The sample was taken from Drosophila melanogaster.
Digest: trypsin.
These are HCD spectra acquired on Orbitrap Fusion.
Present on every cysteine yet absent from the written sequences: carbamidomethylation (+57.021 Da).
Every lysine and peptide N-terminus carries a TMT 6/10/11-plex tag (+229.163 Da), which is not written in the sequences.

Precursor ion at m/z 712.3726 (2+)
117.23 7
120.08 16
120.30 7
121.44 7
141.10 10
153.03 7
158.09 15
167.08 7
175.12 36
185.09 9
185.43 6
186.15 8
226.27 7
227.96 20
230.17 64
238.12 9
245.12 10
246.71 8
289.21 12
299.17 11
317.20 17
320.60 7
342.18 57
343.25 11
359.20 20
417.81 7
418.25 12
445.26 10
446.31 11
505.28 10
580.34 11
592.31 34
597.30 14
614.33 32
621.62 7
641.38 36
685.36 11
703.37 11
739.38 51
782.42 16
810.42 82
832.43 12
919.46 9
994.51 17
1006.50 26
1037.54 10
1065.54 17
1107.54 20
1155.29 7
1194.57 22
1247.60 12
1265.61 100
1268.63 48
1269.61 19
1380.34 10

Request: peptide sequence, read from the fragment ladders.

The precursor at m/z 712.3726, charge 2+, has a neutral mass of 1422.731 Da.

y ions read from the C-terminal end; the starting point is water plus a proton (19.018):
y1 175.12: +156.10 = R
y3 359.20: +184.08 = a gap consistent with P + S
y(n) 614.33: +255.13 = an unresolved gap
y(n) 685.36: +71.03 = A
y(n) 832.43: +147.07 = F
y(n) 919.46: +87.03 = S
y(n) 1006.50: +87.04 = S
y(n) 1107.54: +101.04 = T
From the final y ion to the full peptide (MH+): 316.20 = S with the terminal +229.16

In the b series, reading runs from the N-terminus and begins at a proton (1.007):
b1 317.20: +316.19 = S with the terminal +229.16
b2 418.25: +101.05 = T
b3 505.28: +87.03 = S
b4 592.31: +87.03 = S
b5 739.38: +147.07 = F
b6 810.42: +71.04 = A
b8 994.51: +184.09 = a gap consistent with P + S
b9 1065.54: +71.03 = A
Between the last b ion and the whole peptide (MH+ - H2O): 340.19 = an unresolved gap

So far the sequence reads STSSFA{184.09}A{184.08}R, with masses in place of the unread parts.

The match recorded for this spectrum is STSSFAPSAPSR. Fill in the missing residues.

184.09: PS, 184.085 by calculation
184.08: PS, 184.085 by calculation
Calculated mass 1422.731 Da; observed 1422.731 Da.

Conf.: 99%
Assignments: [(810.42, "b6"), (230.17, "tag ion"), (342.18, "y3-NH3"), (739.38, "b5"), (175.12, "y1"), (592.31, "b4"), (614.33, "y6"), (1006.50, "y10"), (1107.54, "y11"), (359.20, "y3"), (317.20, "b1"), (994.51, "b8"), (1065.54, "b9"), (120.08, "immonium F"), (782.42, "a6"), (158.09, "y1-NH3"), (597.30, "y6-NH3"), (289.21, "a1"), (832.43, "y8"), (418.25, "b2"), (703.37, "p-H2O++"), (685.36, "y7"), (1037.54, "a9"), (505.28, "b3"), (245.12, "y2-NH3"), (919.46, "y9"), (185.09, "internal PS"), (167.08, "internal PS-H2O")]